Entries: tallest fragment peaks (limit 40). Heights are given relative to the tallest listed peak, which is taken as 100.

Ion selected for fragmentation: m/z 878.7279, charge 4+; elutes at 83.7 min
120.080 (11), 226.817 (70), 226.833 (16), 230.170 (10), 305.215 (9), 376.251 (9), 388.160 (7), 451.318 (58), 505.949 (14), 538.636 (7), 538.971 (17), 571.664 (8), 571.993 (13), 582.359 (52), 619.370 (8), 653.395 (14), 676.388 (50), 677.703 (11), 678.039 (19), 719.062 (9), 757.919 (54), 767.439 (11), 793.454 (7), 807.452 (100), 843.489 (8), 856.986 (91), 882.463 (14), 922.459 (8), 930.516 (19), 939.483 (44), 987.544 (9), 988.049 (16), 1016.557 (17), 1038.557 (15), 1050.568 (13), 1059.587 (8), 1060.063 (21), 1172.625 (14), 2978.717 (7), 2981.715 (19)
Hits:
#1 (+304.21)-AVEEK(+304.21)ADYVVFNGSVGSLVGDNAMK(+304.21) (99%)
Modified residues: a TMTpro tag on the N-terminus, a TMTpro tag on K5 and a TMTpro tag on K25 | Chemical formula: C137[13C]21H254N32[15N]6O48S | Monoisotopic mass: 3510.8850 Da | Precursor error: -0.7 ppm | Order not shown by the fragments: V2-D7, G13-L18
Peak identities:
451.318,y1
582.359,y2
653.395,y3
767.439,y4
882.463,y5
939.483,y6
1038.557,y7
376.251,b1
676.388,b7^2
757.919,b8^2
807.452,b9^2
856.986,b10^2
930.516,b11^2
987.544,b12^2
922.459,y6-NH3
1050.568,b14-H2O^2
1172.625,b17-NH3^2
619.370,internal-K(+304.21)AD
120.080,imm. F
305.215,whole tag
988.049,b12^2 13C

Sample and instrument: The sample under study is from Bdellovibrio bacteriovorus HD100. Proteolysis was carried out with trypsin. The mass spectrometer used for acquisition was Orbitrap Fusion Lumos.